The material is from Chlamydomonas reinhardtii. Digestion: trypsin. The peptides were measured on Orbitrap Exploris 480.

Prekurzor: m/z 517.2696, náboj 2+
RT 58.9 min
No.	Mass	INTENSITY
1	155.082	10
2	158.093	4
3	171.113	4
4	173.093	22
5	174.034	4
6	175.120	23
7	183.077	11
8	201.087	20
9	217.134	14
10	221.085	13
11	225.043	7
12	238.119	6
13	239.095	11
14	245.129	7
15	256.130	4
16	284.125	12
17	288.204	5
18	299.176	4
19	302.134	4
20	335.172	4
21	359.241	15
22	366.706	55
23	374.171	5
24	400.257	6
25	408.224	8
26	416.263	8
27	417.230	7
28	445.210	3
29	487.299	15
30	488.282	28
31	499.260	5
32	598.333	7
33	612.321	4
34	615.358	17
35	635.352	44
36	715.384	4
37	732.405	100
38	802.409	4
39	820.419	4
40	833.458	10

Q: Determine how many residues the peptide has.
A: Peptide length = 9 residues.

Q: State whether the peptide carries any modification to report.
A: Nope.

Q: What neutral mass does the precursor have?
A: 1032.525 Da, i.e. (m/z − 1.00728) × 2.

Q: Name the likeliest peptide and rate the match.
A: EATPFEALR
Est. probability: 0.99

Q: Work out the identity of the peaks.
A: 175.120 = y1, 288.204 = y2, 359.241 = y3, 488.282 = y4, 635.352 = y5, 732.405 = y6, 366.706 = y6^2, 833.458 = y7, 417.230 = y7^2, 201.087 = b2, 302.134 = b3, 158.093 = y1-17, 715.384 = y6-17, 408.224 = y7-18^2, 183.077 = b2-18, 284.125 = b3-18, 173.093 = a2, 217.134 = internal PF-28, 245.129 = internal PF, 374.171 = internal PFE, 445.210 = internal PFEA

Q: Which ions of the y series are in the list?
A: y1, y2, y3, y4, y5, y6 and y7.

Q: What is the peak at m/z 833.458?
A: Assignment for m/z 833.458: y7, i.e. the last 7 residues (TPFEALR), charge 1+.